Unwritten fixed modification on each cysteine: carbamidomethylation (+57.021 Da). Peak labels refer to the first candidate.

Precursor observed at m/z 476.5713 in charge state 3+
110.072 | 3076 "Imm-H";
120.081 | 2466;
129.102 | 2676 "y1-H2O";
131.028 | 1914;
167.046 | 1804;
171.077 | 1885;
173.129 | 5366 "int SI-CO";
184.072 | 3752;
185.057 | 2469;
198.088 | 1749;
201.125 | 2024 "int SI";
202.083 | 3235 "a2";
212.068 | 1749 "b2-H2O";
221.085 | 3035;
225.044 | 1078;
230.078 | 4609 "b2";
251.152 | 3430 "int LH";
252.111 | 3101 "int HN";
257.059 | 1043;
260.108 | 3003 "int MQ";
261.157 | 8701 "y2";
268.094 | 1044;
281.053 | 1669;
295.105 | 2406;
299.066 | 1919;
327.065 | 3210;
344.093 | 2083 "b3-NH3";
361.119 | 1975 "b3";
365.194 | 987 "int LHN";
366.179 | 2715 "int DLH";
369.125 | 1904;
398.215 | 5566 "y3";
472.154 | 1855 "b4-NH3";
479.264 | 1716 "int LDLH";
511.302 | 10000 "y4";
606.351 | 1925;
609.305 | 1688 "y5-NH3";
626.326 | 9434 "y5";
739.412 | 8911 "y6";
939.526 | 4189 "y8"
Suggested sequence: NDMQSILDLHNK, 99%
Chemical formula: C59H98N18O21S; Calculated mass: 1426.6875 Da; Intensity explained: 72%; Bonds covered: 8 of 11; Species: Homo sapiens; Observed mass: 1426.692 Da; Order taken from the database: N1-D2, S5-I6, N11-K12

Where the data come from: Organism(s): Homo sapiens. The fragments were produced by HCD.